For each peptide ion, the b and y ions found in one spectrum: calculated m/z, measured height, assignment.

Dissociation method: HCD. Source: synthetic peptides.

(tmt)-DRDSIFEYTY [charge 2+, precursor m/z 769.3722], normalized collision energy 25
1) MZ:182.081 | i:8 | id:y1
2) MZ:283.129 | i:29 | id:y2
3) MZ:345.197 | i:9 | id:b1
4) MZ:408.724 | i:3 | id:b5++
5) MZ:446.192 | i:6 | id:y3
6) MZ:482.258 | i:10 | id:b6++
7) MZ:501.298 | i:1 | id:b2
8) MZ:546.780 | i:56 | id:b7++
9) MZ:575.235 | i:2 | id:y4
10) MZ:616.325 | i:18 | id:b3
11) MZ:628.311 | i:67 | id:b8++
12) MZ:678.835 | i:100 | id:b9++
13) MZ:703.357 | i:1 | id:b4
14) MZ:722.303 | i:1 | id:y5
15) MZ:816.441 | i:3 | id:b5
16) MZ:922.419 | i:2 | id:y7
17) MZ:963.510 | i:3 | id:b6
18) MZ:1092.552 | i:7 | id:b7
19) MZ:1193.547 | i:2 | id:y9
20) MZ:1255.616 | i:5 | id:b8

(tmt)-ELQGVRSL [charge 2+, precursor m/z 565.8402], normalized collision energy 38
1) MZ:132.102 | i:31 | id:y1
2) MZ:219.134 | i:41 | id:y2
3) MZ:359.213 | i:82 | id:b1
4) MZ:375.235 | i:10 | id:y3
5) MZ:456.777 | i:74 | id:b6++
6) MZ:472.297 | i:47 | id:b2
7) MZ:500.293 | i:80 | id:b7++
8) MZ:531.325 | i:22 | id:y5
9) MZ:600.355 | i:47 | id:b3
10) MZ:657.377 | i:100 | id:b4
11) MZ:659.383 | i:30 | id:y6
12) MZ:756.445 | i:53 | id:b5
13) MZ:772.468 | i:58 | id:y7

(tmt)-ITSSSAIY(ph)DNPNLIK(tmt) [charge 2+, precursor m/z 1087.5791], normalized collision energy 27
1) MZ:343.254 | i:36 | id:b1
2) MZ:376.276 | i:100 | id:y1
3) MZ:444.302 | i:21 | id:b2
4) MZ:489.360 | i:29 | id:y2
5) MZ:531.334 | i:13 | id:b3
6) MZ:602.444 | i:12 | id:y3
7) MZ:618.366 | i:12 | id:b4
8) MZ:705.398 | i:16 | id:b5
9) MZ:716.487 | i:3 | id:y4
10) MZ:776.435 | i:18 | id:b6
11) MZ:813.540 | i:33 | id:y5
12) MZ:889.519 | i:20 | id:b7
13) MZ:927.582 | i:53 | id:y6
14) MZ:1042.609 | i:7 | id:y7
15) MZ:1132.549 | i:5 | id:b8
16) MZ:1247.576 | i:31 | id:b9
17) MZ:1285.639 | i:8 | id:y8
18) MZ:1361.619 | i:13 | id:b10
19) MZ:1398.723 | i:5 | id:y9
20) MZ:1469.760 | i:4 | id:y10
21) MZ:1556.792 | i:3 | id:y11
22) MZ:1572.714 | i:2 | id:b12
23) MZ:1643.824 | i:3 | id:y12
24) MZ:1685.798 | i:4 | id:b13
25) MZ:1730.856 | i:2 | id:y13
26) MZ:1798.883 | i:9 | id:b14
27) MZ:1831.904 | i:4 | id:y14

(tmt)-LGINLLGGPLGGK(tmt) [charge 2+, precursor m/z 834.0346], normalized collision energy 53
1) MZ:343.254 | i:65 | id:b1
2) MZ:376.276 | i:12 | id:y1
3) MZ:400.276 | i:100 | id:b2
4) MZ:433.297 | i:9 | id:y2
5) MZ:490.319 | i:18 | id:y3
6) MZ:513.360 | i:27 | id:b3
7) MZ:603.403 | i:2 | id:y4
8) MZ:627.403 | i:47 | id:b4
9) MZ:700.456 | i:4 | id:y5
10) MZ:740.487 | i:7 | id:b5
11) MZ:757.477 | i:2 | id:y6
12) MZ:814.498 | i:3 | id:y7
13) MZ:853.571 | i:1 | id:b6
14) MZ:910.592 | i:2 | id:b7
15) MZ:967.614 | i:1 | id:b8

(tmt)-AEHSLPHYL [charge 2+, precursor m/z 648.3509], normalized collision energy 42
1) MZ:132.102 | i:2 | id:y1
2) MZ:295.165 | i:9 | id:y2
3) MZ:301.207 | i:20 | id:b1
4) MZ:327.674 | i:72 | id:b4++
5) MZ:384.216 | i:17 | id:b5++
6) MZ:430.250 | i:75 | id:b2
7) MZ:432.224 | i:12 | id:y3
8) MZ:432.742 | i:5 | id:b6++
9) MZ:501.272 | i:3 | id:b7++
10) MZ:529.277 | i:5 | id:y4
11) MZ:567.309 | i:59 | id:b3
12) MZ:654.341 | i:100 | id:b4
13) MZ:767.425 | i:42 | id:b5

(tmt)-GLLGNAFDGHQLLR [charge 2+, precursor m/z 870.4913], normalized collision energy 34
1) MZ:175.119 | i:32 | id:y1
2) MZ:287.192 | i:20 | id:b1
3) MZ:288.203 | i:5 | id:y2
4) MZ:400.276 | i:37 | id:b2
5) MZ:401.287 | i:6 | id:y3
6) MZ:513.360 | i:24 | id:b3
7) MZ:529.346 | i:4 | id:y4
8) MZ:570.381 | i:9 | id:b4
9) MZ:606.322 | i:13 | id:b10++
10) MZ:666.405 | i:4 | id:y5
11) MZ:670.351 | i:32 | id:b11++
12) MZ:670.857 | i:10 | id:y12++
13) MZ:684.424 | i:15 | id:b5
14) MZ:723.426 | i:100 | id:y6
15) MZ:726.893 | i:14 | id:b12++
16) MZ:783.435 | i:7 | id:b13++
17) MZ:902.530 | i:4 | id:b7
18) MZ:985.521 | i:6 | id:y8
19) MZ:1017.557 | i:40 | id:b8
20) MZ:1056.558 | i:6 | id:y9
21) MZ:1074.578 | i:7 | id:b9
22) MZ:1170.601 | i:3 | id:y10
23) MZ:1211.637 | i:3 | id:b10
24) MZ:1227.623 | i:14 | id:y11
25) MZ:1340.707 | i:9 | id:y12

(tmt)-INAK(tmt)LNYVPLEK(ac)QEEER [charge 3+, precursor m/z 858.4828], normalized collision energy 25
1) MZ:175.119 | i:5 | id:y1
2) MZ:304.162 | i:9 | id:y2
3) MZ:343.254 | i:5 | id:b1
4) MZ:433.204 | i:2 | id:y3
5) MZ:443.300 | i:4 | id:b4++
6) MZ:457.297 | i:2 | id:b2
7) MZ:499.842 | i:6 | id:b5++
8) MZ:556.863 | i:13 | id:b6++
9) MZ:600.299 | i:18 | id:y9++
10) MZ:638.395 | i:41 | id:b7++
11) MZ:649.833 | i:1 | id:y10++
12) MZ:687.929 | i:100 | id:b8++
13) MZ:690.305 | i:1 | id:y5
14) MZ:792.997 | i:5 | id:b10++
15) MZ:860.411 | i:7 | id:y6
16) MZ:942.572 | i:2 | id:b12++
17) MZ:1006.601 | i:3 | id:b13++
18) MZ:1071.122 | i:3 | id:b14++
19) MZ:1102.537 | i:2 | id:y8
20) MZ:1116.097 | i:5 | id:y16++
21) MZ:1135.643 | i:3 | id:b15++
22) MZ:1199.590 | i:46 | id:y9
23) MZ:1200.165 | i:3 | id:b16++
24) MZ:1298.659 | i:3 | id:y10
25) MZ:1374.851 | i:4 | id:b8

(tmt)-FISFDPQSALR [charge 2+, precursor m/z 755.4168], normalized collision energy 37
1) MZ:175.119 | i:25 | id:y1
2) MZ:288.203 | i:2 | id:y2
3) MZ:359.240 | i:2 | id:y3
4) MZ:377.239 | i:33 | id:b1
5) MZ:446.272 | i:3 | id:y4
6) MZ:490.323 | i:13 | id:b2
7) MZ:567.301 | i:1 | id:y10++
8) MZ:577.355 | i:8 | id:b3
9) MZ:671.383 | i:100 | id:y6
10) MZ:724.423 | i:4 | id:b4
11) MZ:839.450 | i:39 | id:b5
12) MZ:1020.511 | i:3 | id:y9
13) MZ:1064.561 | i:1 | id:b7
14) MZ:1133.595 | i:2 | id:y10

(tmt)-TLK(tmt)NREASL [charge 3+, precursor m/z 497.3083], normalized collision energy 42
1) MZ:132.102 | i:52 | id:y1
2) MZ:219.134 | i:55 | id:y2
3) MZ:331.218 | i:56 | id:b1
4) MZ:401.284 | i:100 | id:b3++
5) MZ:444.302 | i:35 | id:b2
6) MZ:458.305 | i:65 | id:b4++
7) MZ:523.811 | i:32 | id:y7++
8) MZ:575.315 | i:10 | id:y5
9) MZ:580.353 | i:27 | id:y8++
10) MZ:636.395 | i:6 | id:b7++
11) MZ:689.358 | i:13 | id:y6
12) MZ:1046.616 | i:5 | id:y7

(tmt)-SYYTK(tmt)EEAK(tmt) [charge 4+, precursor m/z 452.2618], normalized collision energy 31
1) MZ:224.160 | i:6 | id:y2++
2) MZ:376.276 | i:66 | id:y1
3) MZ:447.313 | i:100 | id:y2
4) MZ:480.266 | i:22 | id:b2
5) MZ:531.832 | i:75 | id:y5++
6) MZ:551.321 | i:32 | id:b5++
7) MZ:576.355 | i:53 | id:y3
8) MZ:582.355 | i:85 | id:y6++
9) MZ:615.842 | i:11 | id:b6++
10) MZ:643.329 | i:22 | id:b3
11) MZ:663.887 | i:9 | id:y7++
12) MZ:680.363 | i:5 | id:b7++
13) MZ:705.398 | i:85 | id:y4

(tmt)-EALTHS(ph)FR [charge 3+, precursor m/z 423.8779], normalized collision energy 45
1) MZ:175.119 | i:39 | id:y1
2) MZ:313.626 | i:3 | id:y4++
3) MZ:322.187 | i:24 | id:y2
4) MZ:359.213 | i:87 | id:b1
5) MZ:430.250 | i:100 | id:b2
6) MZ:543.334 | i:26 | id:b3
7) MZ:644.382 | i:6 | id:b4

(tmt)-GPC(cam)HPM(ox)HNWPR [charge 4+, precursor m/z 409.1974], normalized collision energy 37
1) MZ:175.119 | i:73 | id:y1
2) MZ:272.172 | i:95 | id:y2
3) MZ:287.192 | i:61 | id:b1
4) MZ:341.171 | i:27 | id:b4++
5) MZ:355.180 | i:20 | id:y5++
6) MZ:384.244 | i:9 | id:b2
7) MZ:389.697 | i:5 | id:b5++
8) MZ:428.698 | i:4 | id:y6++
9) MZ:458.251 | i:22 | id:y3
10) MZ:463.215 | i:7 | id:b6++
11) MZ:477.224 | i:5 | id:y7++
12) MZ:544.275 | i:100 | id:b3
13) MZ:572.294 | i:34 | id:y4
14) MZ:681.334 | i:37 | id:b4
15) MZ:709.353 | i:20 | id:y5